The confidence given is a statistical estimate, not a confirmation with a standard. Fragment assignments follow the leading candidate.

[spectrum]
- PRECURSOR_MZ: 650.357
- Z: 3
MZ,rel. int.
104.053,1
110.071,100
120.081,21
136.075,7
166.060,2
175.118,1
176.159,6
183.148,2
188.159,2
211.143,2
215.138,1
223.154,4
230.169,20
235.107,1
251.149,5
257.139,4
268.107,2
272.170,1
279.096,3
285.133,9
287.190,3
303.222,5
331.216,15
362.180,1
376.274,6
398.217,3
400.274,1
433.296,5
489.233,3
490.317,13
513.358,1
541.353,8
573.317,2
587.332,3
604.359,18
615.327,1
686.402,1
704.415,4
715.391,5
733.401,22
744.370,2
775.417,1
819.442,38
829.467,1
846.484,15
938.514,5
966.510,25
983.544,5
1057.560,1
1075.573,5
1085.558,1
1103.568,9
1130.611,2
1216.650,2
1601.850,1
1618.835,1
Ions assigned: 376.274 y1 +K[TMT6plex]; 433.296 y2 +G; 490.317 y3 +G; 604.359 y4 +N; 733.401 y5 +E; 846.484 y6 +L; 983.544 y7 +H; 1130.611 y8 +F; 1618.835 y12; 331.216 b1 +[TMT6plex]-T; 541.353 b3 +PL; 704.415 b4 +Y; 819.442 b5 +D; 966.510 b6 +F; 1103.568 b7 +H; 1216.650 b8 +L; 587.332 y4-NH3; 715.391 y5-H2O; 686.402 b4-H2O; 1085.558 b7-H2O; 303.222 a1; 400.274 a2; 513.358 a3; 938.514 a6; 1075.573 a7; 183.148 PL-CO internal; 211.143 PL internal; 223.154 HL-CO internal; 251.149 HL internal; 257.139 FH-CO internal; 279.096 YD internal; 285.133 FH internal; 398.217 FHL internal; 489.233 PLYD internal; 110.071 Imm-H; 120.081 Imm-F; 136.075 Imm-Y; 230.169 tag ion
Leading candidate: [TMT6plex]-TPLYDFHLENGGK[TMT6plex] - 99%
Calculated mass: 1948.0460 Da
Matched intensity: 92%
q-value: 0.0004
Order not shown by the fragments: P2-L3

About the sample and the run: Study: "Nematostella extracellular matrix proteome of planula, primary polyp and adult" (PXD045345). The biological source of the sample is Nematostella vectensis. Experimental condition: material: decellularized mesoglea (extracellular matrix). Peptides were generated by digestion with trypsin. Instrument: Q Exactive.